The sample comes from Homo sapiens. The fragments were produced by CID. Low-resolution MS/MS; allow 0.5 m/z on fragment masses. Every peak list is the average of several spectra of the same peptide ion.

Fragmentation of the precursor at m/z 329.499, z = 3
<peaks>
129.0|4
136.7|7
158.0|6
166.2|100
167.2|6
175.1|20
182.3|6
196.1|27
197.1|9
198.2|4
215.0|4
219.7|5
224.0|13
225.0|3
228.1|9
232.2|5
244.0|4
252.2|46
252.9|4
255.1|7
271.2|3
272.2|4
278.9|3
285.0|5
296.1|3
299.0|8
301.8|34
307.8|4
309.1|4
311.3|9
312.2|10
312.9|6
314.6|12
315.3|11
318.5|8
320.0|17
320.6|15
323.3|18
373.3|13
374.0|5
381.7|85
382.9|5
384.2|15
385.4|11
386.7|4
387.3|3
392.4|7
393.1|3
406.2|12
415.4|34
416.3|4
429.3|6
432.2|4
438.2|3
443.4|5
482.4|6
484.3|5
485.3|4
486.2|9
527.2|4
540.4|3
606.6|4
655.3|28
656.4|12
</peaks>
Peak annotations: 175.1 (y1) | 166.2 (y2^2) | 224.0 (y3^2) | 252.2 (y4^2) | 301.8 (y5^2) | 381.7 (y6^2) | 484.3 (b4) | 320.0 (b6-H2O^2)
ID: Q[Gln->pyro-Glu]IC[Carbamidomethyl]VGDRR, 0.99
Molecular formula: C39H67N15O13S; Monoisotopic mass: 985.4763 Da; Matched intensity: 42%; Source protein: Cathepsin G (CTSG, P08311); Protein's organism: Homo sapiens; Residues the ladder does not order: Q1-I2